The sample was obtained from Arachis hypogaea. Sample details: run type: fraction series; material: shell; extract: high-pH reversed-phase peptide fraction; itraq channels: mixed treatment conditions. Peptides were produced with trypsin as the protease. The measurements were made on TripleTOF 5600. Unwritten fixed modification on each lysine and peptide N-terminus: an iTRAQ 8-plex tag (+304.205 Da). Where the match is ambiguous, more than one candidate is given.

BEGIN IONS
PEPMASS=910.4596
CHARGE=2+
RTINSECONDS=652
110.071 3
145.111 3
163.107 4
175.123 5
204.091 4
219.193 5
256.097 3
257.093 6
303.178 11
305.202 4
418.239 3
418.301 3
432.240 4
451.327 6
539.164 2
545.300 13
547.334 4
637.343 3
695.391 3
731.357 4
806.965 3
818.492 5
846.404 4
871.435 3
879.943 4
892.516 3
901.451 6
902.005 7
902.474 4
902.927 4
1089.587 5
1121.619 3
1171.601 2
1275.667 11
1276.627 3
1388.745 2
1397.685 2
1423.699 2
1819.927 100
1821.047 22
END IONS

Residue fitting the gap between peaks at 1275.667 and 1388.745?
Gap: 113.078 | Match: leucine or isoleucine (L/I) | Residue mass: 113.084

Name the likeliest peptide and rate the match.
LEVGDRDADIEQR, confident

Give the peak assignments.
y2 (303.178), b1 (418.301), y4 (545.300), b2 (547.334), y6 (731.357), y7 (846.404), b7 (1089.587), b9 (1275.667), b10 (1388.745)

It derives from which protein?
Protein TIC110 (Ahy_B07g087254, A0A444YBN6), residues 234 to 246; it is shared, with other genes numbering 1.

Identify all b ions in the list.
b1, b2, b7, b9 and b10.